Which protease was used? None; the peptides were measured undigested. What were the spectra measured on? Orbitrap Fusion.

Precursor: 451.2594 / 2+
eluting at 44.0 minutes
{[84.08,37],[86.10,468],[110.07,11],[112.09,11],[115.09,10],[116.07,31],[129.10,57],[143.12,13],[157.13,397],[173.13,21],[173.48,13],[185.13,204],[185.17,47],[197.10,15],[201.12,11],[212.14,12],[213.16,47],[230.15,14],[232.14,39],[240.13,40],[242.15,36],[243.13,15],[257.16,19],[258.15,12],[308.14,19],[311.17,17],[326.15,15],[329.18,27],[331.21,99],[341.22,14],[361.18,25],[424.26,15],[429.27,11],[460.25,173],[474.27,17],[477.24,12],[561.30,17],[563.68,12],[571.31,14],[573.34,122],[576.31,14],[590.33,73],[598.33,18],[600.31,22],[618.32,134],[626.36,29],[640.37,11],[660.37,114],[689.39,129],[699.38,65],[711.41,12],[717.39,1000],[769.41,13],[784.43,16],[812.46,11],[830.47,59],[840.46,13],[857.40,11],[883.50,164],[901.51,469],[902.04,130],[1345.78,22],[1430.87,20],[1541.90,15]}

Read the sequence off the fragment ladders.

The neutral mass calculated from the precursor m/z 451.2594 and charge 2+ is 900.504 Da.

y series, C-terminal residue first, counted from water plus a proton (19.018):
y(n) 331.21: +312.19 = a gap consistent with R + R
y(n) 460.25: +129.04 = E
y(n) 573.34: +113.09 = L/I
y(n) 660.37: +87.03 = S
y(n) 717.39: +57.02 = G
y(n) 830.47: +113.08 = L/I
Spacing between the final y ion and MH+: 71.04 = A

With a proton (1.007) as the starting point, the b ladder from the N-terminus reads:
b2 185.13: +184.12 = tentatively A + L/I, order unknown
b3 242.15: +57.02 = G
b4 329.18: +87.03 = S
b6 571.31: +242.13 = tentatively E + L/I, or K + N, order unknown
b8 784.43: +213.12 = tentatively G + R, or N + V, order unknown
What remains between the final b ion and the whole peptide (MH+, less water)? 99.07 = V

Partial sequence: ALGSLE[213.12]V. Leu and Ile weigh the same, so both are written L.

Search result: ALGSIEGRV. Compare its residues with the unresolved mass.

213.12 = GR (calculated 213.123)
Whole peptide: calculated 900.503 Da, measured 900.504.

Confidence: 99%
Assignments:
86.10	immonium L/I
112.09	immonium R-NH3
157.13	a2
173.13	int. SI-CO
185.13	b2
201.12	int. SI
240.13	int. LGS-H2O
242.15	b3
243.13	int. IE
257.16	y2-NH3
258.15	int. LGS
311.17	b4-H2O
329.18	b4
331.21	y3
424.26	b5-H2O
460.25	y4
571.31	b6
573.34	y5
660.37	y6
699.38	y7-H2O
717.39	y7
784.43	b8
812.46	y8-H2O
830.47	y8
901.51	prec